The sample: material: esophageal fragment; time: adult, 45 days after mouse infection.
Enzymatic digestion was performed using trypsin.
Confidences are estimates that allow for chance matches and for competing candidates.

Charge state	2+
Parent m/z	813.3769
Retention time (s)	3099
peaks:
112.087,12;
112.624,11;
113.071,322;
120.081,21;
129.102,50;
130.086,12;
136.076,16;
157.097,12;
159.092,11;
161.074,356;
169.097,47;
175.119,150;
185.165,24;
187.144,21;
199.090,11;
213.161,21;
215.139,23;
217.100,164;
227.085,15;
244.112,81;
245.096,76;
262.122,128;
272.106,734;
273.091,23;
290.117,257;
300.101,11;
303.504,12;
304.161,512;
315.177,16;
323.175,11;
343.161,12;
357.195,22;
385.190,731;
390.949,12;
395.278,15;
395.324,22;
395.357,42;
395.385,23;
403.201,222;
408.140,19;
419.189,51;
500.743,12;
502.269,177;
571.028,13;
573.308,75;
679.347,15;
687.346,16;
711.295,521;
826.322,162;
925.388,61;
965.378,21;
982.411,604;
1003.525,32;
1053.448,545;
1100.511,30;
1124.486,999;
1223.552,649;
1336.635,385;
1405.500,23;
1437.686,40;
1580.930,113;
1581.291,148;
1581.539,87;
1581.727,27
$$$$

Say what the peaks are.
y1 +R	175.119
y2 +E	304.161
y3 +D	419.189
y5 +YE	711.295
y6 +D	826.322
y7 +V	925.388
y8 +G	982.411
y9 +A	1053.448
y10 +A	1124.486
y11 +V	1223.552
y12 +L	1336.635
y13 +T	1437.686
b2 +(cam)-MT	290.117
b3 +L	403.201
b4 +V	502.269
b5 +A	573.308
y8-NH3	965.378
b2-H2O	272.106
b3-H2O	385.190
a1	161.074
a2	262.122
GV-CO internal	129.102
GV internal	157.097
LV-CO internal	185.165
TL-CO internal	187.144
LV internal	213.161
TL internal	215.139
AGVD internal	343.161
DYE internal	408.140
imm R-NH3	112.087
imm Y	136.076

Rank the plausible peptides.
{"(cam)-MTLVAAGVDYEDER": "probable, 85%"}

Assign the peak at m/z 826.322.
The peak at m/z 826.322 is y6: the last 6 residues (DYEDER), charge 1+.